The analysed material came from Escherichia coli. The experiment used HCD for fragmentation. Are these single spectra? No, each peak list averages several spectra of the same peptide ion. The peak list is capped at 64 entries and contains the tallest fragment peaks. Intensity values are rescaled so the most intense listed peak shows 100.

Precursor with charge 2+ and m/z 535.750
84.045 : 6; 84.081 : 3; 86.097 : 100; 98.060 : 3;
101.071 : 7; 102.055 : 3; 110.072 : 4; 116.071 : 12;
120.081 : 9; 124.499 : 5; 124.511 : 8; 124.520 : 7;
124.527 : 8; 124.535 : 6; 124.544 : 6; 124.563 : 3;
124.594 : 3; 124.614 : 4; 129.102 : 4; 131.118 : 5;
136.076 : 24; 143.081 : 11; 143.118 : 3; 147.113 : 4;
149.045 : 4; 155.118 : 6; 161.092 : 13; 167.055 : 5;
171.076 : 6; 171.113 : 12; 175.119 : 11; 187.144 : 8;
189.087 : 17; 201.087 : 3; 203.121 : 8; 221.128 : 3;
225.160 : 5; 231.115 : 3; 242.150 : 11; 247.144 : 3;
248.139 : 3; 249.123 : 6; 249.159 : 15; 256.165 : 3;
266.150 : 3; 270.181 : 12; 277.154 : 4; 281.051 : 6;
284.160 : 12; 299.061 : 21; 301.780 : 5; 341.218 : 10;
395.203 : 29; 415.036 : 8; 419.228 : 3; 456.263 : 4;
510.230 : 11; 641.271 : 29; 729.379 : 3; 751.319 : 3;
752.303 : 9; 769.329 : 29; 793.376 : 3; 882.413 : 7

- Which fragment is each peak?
  175.119 = y1 +R; 395.203 = y3 +GY; 510.230 = y4 +D; 641.271 = y5 +M; 769.329 = y6 +Q; 882.413 = y7 +I; 189.087 = b2 +ST; 751.319 = y6-18; 752.303 = y6-17; 171.076 = b2-18; 284.160 = b3-18; 161.092 = a2; 242.150 = int(IQ); 84.045 = imm Q-17; 86.097 = imm L/I; 101.071 = imm Q; 136.076 = imm Y

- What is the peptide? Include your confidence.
  1. STIQMDGYR - 99%

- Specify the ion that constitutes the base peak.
  That's imm L/I at m/z 86.097, in other words the immonium ion of leucine or isoleucine.

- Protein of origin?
  Cold shock-like protein CspD (cspD, P0A968), residues 32 to 40.